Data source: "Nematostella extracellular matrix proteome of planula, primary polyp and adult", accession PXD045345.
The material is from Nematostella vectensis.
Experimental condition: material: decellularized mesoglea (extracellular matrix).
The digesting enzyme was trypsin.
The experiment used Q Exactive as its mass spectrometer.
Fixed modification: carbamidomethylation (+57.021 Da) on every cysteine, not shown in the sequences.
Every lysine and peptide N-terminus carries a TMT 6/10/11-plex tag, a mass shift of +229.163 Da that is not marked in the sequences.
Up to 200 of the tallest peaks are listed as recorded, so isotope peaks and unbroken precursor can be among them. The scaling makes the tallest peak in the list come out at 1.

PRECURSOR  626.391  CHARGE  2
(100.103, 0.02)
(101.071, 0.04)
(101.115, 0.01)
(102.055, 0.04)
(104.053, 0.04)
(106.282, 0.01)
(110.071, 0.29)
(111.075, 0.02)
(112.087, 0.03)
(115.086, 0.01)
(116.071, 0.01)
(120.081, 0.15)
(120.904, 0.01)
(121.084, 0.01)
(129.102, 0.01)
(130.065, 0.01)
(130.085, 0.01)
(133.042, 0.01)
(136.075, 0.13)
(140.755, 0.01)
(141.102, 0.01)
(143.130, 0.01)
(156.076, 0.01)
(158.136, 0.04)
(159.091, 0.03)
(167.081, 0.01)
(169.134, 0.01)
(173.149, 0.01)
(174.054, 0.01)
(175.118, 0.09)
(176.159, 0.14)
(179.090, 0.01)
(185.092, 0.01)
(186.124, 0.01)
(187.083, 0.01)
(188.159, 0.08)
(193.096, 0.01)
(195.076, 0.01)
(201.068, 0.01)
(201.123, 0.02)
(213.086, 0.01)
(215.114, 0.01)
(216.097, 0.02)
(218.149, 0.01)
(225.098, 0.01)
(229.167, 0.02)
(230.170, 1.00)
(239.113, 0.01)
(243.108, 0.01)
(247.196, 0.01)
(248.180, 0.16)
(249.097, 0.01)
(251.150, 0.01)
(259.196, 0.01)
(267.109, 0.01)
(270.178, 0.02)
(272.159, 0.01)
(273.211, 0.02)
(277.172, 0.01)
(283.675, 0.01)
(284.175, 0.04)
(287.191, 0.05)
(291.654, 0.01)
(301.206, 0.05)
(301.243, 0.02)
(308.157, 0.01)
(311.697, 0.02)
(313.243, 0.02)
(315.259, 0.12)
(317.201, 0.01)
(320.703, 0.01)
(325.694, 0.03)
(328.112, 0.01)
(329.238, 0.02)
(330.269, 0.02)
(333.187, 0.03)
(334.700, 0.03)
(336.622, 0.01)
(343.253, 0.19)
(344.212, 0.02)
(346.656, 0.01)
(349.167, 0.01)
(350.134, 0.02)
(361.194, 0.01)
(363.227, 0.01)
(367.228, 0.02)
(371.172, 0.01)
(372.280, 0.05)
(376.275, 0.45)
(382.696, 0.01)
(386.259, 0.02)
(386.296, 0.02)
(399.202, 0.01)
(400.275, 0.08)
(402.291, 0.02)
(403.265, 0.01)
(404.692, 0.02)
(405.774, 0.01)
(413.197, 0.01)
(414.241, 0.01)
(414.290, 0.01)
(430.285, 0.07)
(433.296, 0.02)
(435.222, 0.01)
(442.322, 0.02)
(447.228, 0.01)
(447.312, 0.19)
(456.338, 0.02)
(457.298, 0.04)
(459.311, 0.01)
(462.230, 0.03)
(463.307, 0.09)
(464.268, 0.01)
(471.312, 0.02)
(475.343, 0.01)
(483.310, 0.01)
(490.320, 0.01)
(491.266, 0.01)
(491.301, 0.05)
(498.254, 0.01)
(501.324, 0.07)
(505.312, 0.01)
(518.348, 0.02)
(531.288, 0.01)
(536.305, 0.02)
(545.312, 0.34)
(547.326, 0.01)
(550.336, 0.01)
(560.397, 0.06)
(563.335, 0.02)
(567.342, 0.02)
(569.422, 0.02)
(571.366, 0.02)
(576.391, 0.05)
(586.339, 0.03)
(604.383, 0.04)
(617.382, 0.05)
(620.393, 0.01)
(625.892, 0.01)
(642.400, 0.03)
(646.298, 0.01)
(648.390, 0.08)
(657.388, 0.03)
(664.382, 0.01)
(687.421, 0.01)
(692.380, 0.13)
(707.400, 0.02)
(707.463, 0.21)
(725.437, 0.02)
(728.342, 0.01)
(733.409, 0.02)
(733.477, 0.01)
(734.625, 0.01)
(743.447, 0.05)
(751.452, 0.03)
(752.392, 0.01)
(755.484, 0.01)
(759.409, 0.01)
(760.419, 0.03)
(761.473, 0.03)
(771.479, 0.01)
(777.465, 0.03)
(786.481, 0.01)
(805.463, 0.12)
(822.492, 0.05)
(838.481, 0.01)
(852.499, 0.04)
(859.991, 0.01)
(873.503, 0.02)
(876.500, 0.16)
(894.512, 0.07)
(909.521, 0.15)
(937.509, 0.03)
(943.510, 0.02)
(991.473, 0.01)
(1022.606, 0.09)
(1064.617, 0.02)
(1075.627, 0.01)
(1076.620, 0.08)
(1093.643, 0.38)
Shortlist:
  LSDFIAK, 0.65
  ISDFLAK, 0.30
Mass alone cannot separate the I and L versions.
Observed mass: 1250.767 Da
Fragment annotation for the leading candidate:
y(1): 376.275
y(2): 447.312
y(3): 560.397
y(4): 707.463
y(5): 822.492
y(6): 909.521
b(1): 343.253
b(2): 430.285
b(3): 545.312
b(4): 692.380
b(5): 805.463
b(6): 876.500
a(1): 315.259
a(2): 402.291
a(4): 664.382
a(5): 777.465
p-H2O 2+: 617.382
internal SDF: 350.134
imm(F): 120.081
tag ion: 230.170
imm(F) M+1: 121.084